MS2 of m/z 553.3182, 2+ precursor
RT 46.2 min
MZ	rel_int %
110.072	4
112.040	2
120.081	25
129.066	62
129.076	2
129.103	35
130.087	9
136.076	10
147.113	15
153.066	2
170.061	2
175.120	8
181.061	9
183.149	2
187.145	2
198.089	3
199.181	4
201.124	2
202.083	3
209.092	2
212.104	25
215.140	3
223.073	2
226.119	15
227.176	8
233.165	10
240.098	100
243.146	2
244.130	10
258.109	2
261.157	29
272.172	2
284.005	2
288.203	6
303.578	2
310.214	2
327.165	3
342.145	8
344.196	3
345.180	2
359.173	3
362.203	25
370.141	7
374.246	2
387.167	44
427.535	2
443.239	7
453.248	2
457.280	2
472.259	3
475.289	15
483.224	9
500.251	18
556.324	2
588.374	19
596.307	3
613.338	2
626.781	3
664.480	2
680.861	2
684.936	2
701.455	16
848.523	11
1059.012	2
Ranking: {"[Acetyl]-SQFLLLTNK": 0.99}
Precursor error: +3.6 ppm; Explained intensity: 63%; Bonds covered: 7 of 8; Protein match: Poly(A)-specific ribonuclease PNLDC1 (PNLDC1, Q8NA58); Location: 456-464; Measured neutral mass: 1104.622 Da; Residues the ladder does not order: S1-Q2
Fragment matches:
* 120.08 = imm. F
* 129.10 = y1-H2O
* 130.09 = y1-NH3
* 147.11 = y1
* 187.15 = int(LT-CO)
* 199.18 = int(LL-CO)
* 215.14 = int(LT)
* 227.18 = int(LL)
* 240.10 = b2-H2O
* 243.15 = y2-H2O
* 244.13 = y2-NH3
* 258.11 = b2
* 261.16 = y2
* 344.20 = y3-H2O
* 345.18 = y3-NH3
* 362.20 = y3
* 374.25 = int(FLL)
* 387.17 = b3-H2O
* 457.28 = y4-H2O
* 475.29 = y4
* 500.25 = b4-H2O
* 588.37 = y5
* 613.34 = b5-H2O
* 701.46 = y6
* 848.52 = y7

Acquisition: Taxon: Homo sapiens. Enzymatic digestion was performed using trypsin. Ions fragmented via HCD.